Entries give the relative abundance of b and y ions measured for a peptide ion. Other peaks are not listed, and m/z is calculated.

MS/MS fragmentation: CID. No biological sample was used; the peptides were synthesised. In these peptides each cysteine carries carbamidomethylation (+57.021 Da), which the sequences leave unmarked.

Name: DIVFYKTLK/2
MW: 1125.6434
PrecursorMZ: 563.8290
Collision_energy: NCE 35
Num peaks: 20
229.118 365 b2
245.173 1 y4++
260.197 17 y2
326.705 2 y5++
328.187 220 b3
361.245 105 y3
400.239 65 y6++
434.234 1 b7++
449.773 982 y7++
475.255 56 b4
489.340 90 y4
506.315 276 y8++
638.318 54 b5
652.403 419 y5
766.413 7 b6
799.471 999 y6
867.461 31 b7
898.540 591 y7
980.545 56 b8
1011.624 1 y8

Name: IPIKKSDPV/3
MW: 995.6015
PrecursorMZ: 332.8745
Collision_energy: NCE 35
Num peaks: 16
118.086 6 y1
211.144 13 b2
215.139 76 y2
290.713 1 b5++
324.228 29 b3
337.198 1 y6++
391.742 171 b7++
393.740 61 y7++
417.198 1 y4
442.266 999 y8++
452.323 1 b4
545.293 1 y5
580.418 1 b5
673.388 4 y6
782.477 1 b7
786.472 1 y7

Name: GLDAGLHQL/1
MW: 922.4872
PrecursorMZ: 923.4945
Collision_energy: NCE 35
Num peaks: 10
260.160 11 y2
397.219 242 y3
510.303 34 y4
527.282 15 b6
567.325 79 y5
638.362 490 y6
664.341 640 b7
753.389 125 y7
792.400 999 b8
866.473 6 y8

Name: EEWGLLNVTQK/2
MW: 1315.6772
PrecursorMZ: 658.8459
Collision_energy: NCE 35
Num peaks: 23
259.092 55 b2
275.171 41 y2
295.169 1 y5++
376.219 359 y3
408.253 3 y7++
436.764 3 y8++
445.172 40 b3
475.287 188 y4
502.193 38 b4
529.803 791 y9++
589.330 782 y5
594.325 14 y10++
615.277 150 b5
702.414 999 y6
728.361 141 b6
815.499 157 y7
842.404 37 b7
872.520 406 y8
941.473 141 b8
1042.520 36 b9
1058.599 215 y9
1170.579 71 b10
1187.642 3 y10

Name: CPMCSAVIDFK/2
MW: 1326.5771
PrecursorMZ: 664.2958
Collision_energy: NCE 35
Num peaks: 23
258.091 105 b2
294.181 771 y2
311.184 5 y5++
389.131 492 b3
390.219 116 y7++
409.208 404 y3
470.234 44 y8++
522.292 367 y4
535.754 257 y9++
549.162 202 b4
584.280 402 y10++
621.361 229 y5
636.194 200 b5
692.398 182 y6
707.231 92 b6
779.430 673 y7
806.299 226 b7
919.383 229 b8
939.460 603 y8
1034.410 999 b9
1070.501 375 y9
1167.554 61 y10
1181.479 117 b10

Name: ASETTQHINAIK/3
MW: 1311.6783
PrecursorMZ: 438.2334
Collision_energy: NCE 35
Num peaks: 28
147.113 6 y1
159.076 74 b2
166.121 1 y3++
223.142 2 y4++
260.197 4 y2
279.684 4 y5++
288.119 8 b3
331.234 6 y3
348.214 32 y6++
389.167 15 b4
412.243 49 y7++
434.712 1 b8++
445.277 11 y4
462.767 72 y8++
490.214 7 b5
491.733 4 b9++
513.291 222 y9++
527.252 5 b10++
558.361 9 y5
577.812 999 y10++
583.794 9 b11++
618.273 22 b6
621.328 343 y11++
695.420 14 y6
755.332 1 b7
823.478 2 y7
868.416 1 b8
1053.496 1 b10